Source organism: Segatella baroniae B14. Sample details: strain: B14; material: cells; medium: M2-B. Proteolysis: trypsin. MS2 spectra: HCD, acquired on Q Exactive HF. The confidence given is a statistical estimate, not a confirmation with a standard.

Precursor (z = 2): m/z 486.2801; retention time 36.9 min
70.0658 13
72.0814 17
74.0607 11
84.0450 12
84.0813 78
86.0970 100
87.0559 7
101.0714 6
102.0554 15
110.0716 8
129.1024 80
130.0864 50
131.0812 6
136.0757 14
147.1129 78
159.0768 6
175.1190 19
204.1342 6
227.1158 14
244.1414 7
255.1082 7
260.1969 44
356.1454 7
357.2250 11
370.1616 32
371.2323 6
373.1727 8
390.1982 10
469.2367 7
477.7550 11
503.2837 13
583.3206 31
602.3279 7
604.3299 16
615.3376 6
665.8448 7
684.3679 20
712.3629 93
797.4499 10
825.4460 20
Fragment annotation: 70.07: P immonium; 84.05: E-H2O immonium; 84.08: K-NH3 immonium; 86.10: L/I immonium; 102.06: E immonium; 129.10: y1-H2O; 130.09: y1-NH3; 147.11: y1; 227.12: b2-NH3; 244.14: b2; 260.20: y2; 356.15: internal PEE; 357.23: b3; 371.23: y3-H2O; 583.32: b5; 615.34: y5; 684.37: a6; 712.36: b6; 797.45: a7; 825.45: b7
Best match: SRLPEELK
Match confidence: high
Mods: none; Calculated mass: 970.5447 Da; Error: +0.9 ppm; Share of listed intensity explained: 76%; Bond coverage: 5 of 7; Protein's organism: Segatella baroniae